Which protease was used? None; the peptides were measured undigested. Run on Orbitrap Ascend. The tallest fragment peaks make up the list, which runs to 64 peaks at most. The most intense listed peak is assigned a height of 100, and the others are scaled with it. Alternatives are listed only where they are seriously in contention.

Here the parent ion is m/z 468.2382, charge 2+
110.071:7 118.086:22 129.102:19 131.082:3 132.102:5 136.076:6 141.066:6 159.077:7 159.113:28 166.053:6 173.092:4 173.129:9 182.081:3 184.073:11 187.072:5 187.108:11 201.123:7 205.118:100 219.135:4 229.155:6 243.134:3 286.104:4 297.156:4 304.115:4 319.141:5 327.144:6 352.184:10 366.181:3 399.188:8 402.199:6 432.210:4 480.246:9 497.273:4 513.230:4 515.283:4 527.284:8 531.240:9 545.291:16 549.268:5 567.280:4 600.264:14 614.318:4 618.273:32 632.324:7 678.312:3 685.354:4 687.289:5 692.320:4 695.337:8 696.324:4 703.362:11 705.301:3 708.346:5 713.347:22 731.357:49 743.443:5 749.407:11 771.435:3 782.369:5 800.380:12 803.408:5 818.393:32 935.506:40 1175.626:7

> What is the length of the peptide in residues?
A total of 9 residues.

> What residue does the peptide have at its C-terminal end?
V, valine.

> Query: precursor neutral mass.
With 1.00728 as the proton mass, (m/z − 1.00728) × 2 = 934.462 Da.

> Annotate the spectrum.
118.086 y1 +V
205.118 y2 +S
749.407 y7
187.072 b2 +GE
402.199 b4 +KS
531.240 b5 +E
618.273 b6 +S
731.357 b7 +I
366.181 b7++
818.393 b8 +S
187.108 y2-H2O
297.156 b3-H2O
513.230 b5-H2O
600.264 b6-H2O
713.347 b7-H2O
800.380 b8-H2O
159.077 a2
703.362 a7
173.129 SI-CO internal
201.123 SI internal
286.104 SES-H2O internal
304.115 SES internal
432.210 KSES internal

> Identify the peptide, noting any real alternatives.
GEKSESISV
Probability correct: 99%